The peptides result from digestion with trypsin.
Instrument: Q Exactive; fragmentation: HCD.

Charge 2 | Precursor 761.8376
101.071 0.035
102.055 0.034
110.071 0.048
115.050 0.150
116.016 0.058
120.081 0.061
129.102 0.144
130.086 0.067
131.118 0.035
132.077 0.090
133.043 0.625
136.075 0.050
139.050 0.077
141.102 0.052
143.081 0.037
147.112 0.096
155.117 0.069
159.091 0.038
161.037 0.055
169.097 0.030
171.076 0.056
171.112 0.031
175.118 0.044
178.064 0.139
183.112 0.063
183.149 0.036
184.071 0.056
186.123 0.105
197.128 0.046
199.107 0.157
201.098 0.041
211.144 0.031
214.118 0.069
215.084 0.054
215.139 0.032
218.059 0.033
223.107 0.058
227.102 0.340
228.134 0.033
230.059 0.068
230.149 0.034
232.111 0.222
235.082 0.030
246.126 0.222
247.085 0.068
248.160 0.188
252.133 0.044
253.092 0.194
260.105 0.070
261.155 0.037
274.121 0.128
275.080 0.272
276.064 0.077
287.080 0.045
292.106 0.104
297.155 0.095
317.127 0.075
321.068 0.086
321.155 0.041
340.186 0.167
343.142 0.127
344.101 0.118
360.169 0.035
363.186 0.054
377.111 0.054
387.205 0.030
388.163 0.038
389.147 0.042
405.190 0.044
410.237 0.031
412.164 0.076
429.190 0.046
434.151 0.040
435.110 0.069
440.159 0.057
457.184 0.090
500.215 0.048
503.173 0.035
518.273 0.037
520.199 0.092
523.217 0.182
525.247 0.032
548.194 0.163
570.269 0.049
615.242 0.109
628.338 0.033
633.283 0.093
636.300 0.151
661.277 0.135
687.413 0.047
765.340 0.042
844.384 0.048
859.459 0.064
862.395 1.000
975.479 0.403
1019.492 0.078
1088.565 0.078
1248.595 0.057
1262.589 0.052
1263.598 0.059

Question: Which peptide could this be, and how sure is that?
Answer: GGC(cam)C(cam)ILPELC(cam)DTK
Probability correct: 99%

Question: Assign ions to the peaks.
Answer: [(102.06, "E immonium"), (115.05, "b2"), (129.10, "y1-H2O"), (130.09, "y1-NH3"), (133.04, "C(cam) immonium"), (147.11, "y1"), (230.15, "y2-H2O"), (247.09, "a3"), (248.16, "y2"), (275.08, "b3"), (340.19, "internal LPE"), (363.19, "y3"), (377.11, "internal C(cam)DT"), (387.21, "internal C(cam)IL"), (389.15, "internal LC(cam)D"), (434.15, "internal C(cam)C(cam)I"), (435.11, "b4"), (500.22, "internal PELC(cam)"), (520.20, "a5"), (523.22, "y4"), (548.19, "b5"), (615.24, "internal PELC(cam)D"), (633.28, "a6"), (636.30, "y5"), (661.28, "b6"), (765.34, "y6"), (844.38, "y7-H2O"), (862.40, "y7"), (975.48, "y8"), (1088.57, "y9"), (1248.60, "y10")]

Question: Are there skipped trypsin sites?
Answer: None present.

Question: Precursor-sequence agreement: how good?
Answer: The computed m/z is 761.8386; the error is therefore -1.3 ppm.